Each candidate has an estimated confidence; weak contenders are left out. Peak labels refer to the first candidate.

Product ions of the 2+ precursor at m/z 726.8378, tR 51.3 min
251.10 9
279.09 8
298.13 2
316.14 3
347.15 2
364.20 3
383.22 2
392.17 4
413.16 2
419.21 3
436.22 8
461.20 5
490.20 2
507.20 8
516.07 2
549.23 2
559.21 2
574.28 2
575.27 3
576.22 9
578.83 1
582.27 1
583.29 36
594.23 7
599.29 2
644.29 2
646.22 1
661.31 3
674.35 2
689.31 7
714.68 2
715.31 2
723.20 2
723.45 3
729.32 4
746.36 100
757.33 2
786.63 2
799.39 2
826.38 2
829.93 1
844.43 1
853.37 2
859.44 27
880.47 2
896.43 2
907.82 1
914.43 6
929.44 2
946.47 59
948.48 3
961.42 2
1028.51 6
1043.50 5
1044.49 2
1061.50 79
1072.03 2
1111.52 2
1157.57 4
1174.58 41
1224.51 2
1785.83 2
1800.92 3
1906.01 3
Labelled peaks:
y3: 436.22
y4: 583.29
y5: 746.36
y6: 859.44
y7: 946.47
y8: 1061.50
y9: 1174.58
b2: 279.09
b3: 392.17
b4: 507.20
b5: 594.23
b10²⁺: 644.29
y3-NH3: 419.21
y5-NH3: 729.32
y7-NH3: 929.44
y8-H2O: 1043.50
y8-NH3: 1044.49
y9-NH3: 1157.57
b5-H2O: 576.22
b6-H2O: 689.31
a2: 251.10
Putative peptide: DYLDSIYFNRF
Probability correct: 0.99
Formula: C69H93N15O20 | Calculated monoisotopic mass: 1451.6721 Da | Precursor mass error: -7.6 ppm | Explained intensity: 81% | Cleavages seen: 8 of 10 | Species: Homo sapiens | Neutral mass: 1451.661 Da

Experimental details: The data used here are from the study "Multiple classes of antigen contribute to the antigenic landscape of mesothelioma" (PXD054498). Taxonomy: Homo sapiens. Pleural effusion cells lysed; HLA class I complexes immunoprecipitated with W6/32 on Protein A resin, eluted with 10% acetic acid, filtered through a 5 kDa cutoff; Evosep One Whisper 20 SPD, timsTOF Pro 2 DDA with iRT peptides. The sample: material: pleural effusion cells; clinical group: epithelioid malignant pleural mesothelioma; extract: HLA class I peptides (W6/32 immunoprecipitation). Was there a digestion step? No, the peptides were measured without protease treatment. The instrument in this experiment was Bruker Daltonics timsTOF series.